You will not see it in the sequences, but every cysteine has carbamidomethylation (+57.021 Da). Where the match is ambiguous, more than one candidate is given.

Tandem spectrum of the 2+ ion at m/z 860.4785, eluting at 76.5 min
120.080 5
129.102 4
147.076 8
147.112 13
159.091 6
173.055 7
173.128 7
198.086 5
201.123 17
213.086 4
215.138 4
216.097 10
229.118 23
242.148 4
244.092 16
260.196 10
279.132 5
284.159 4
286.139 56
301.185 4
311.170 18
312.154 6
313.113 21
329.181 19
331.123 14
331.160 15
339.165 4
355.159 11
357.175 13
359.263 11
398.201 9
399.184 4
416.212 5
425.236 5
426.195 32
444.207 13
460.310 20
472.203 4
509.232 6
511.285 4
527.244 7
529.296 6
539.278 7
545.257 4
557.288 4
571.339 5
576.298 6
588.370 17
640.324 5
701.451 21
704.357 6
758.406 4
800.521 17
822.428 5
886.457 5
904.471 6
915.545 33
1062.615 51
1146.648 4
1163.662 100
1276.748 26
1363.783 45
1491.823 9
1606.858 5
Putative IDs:
- IDGASLTFDVLQTVLK, 99%
Elemental formula: C78H130N18O25 | Share of listed intensity explained: 78% | Cleavages seen: 15 of 15 | From protein: DELTA-actitoxin-Afr1c (A0A515MEN7) | Observed mass: 1718.942 Da | Order not shown by the fragments: none
Annotation:
1163.66: y10
286.14: b3
1062.62: y9
1363.78: y12
915.55: y8
426.20: b5-H2O
1276.75: y11
229.12: b2
701.45: y6
460.31: y4
329.18: a4
800.52: y7
201.12: a2
588.37: y5
244.09: internal-DGA
331.12: internal-DGAS
444.21: b5
147.11: y1
357.18: b4
359.26: y3
260.20: y2
216.10: internal-GAS
1491.82: y14
539.28: b6-H2O
173.06: internal-DG
529.30: a6
1606.86: y15
198.09: internal-GAS-H2O
416.21: a5
120.08: imm(F)
640.32: b7-H2O
571.34: y5-NH3
339.17: b4-H2O
215.14: internal-LT
557.29: b6
129.10: y1-H2O
242.15: internal-LQ

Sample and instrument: Sample source (organism): Actinia fragacea. Conditions of this sample: extract: SDT buffer protein extract, trypsin digest. The digestion used trypsin. Spectra were acquired on Q Exactive HF.